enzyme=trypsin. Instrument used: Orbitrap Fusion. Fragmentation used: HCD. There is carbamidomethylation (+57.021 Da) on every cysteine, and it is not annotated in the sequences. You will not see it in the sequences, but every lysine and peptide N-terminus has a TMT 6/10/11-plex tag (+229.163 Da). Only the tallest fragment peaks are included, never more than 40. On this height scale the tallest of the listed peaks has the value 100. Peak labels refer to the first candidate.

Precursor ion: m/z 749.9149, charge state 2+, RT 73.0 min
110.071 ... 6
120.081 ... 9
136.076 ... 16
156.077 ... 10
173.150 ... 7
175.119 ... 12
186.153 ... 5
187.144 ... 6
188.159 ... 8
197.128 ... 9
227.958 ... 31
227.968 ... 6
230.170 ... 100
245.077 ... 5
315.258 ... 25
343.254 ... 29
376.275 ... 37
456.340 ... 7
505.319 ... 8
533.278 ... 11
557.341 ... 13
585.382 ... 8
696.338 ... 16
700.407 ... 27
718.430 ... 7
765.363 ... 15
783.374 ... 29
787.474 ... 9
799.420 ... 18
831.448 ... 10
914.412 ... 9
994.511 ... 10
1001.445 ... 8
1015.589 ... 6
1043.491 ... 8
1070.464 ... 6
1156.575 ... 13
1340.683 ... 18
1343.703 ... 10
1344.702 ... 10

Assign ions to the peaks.
y1 +K 376.275, y2 +E 505.319, y4 +MY 799.420, y6 +ED 1043.491, y7 +L 1156.575, b1 +I 343.254, b2 +L 456.340, b3 +E 585.382, b4 +D 700.407, b5 +M 831.448, b6 +Y 994.511, a1 315.258, Y immonium 136.076, cleaved tag 230.170

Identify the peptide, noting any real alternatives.
ILEDMYEK
Confidence: 0.99

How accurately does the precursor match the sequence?
Error -0.1 ppm vs. calculated m/z 749.9150.

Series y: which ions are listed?
y1, y2, y4, y6 and y7.

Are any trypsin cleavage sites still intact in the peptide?
No missed cleavages.

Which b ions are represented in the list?
b1, b2, b3, b4, b5 and b6.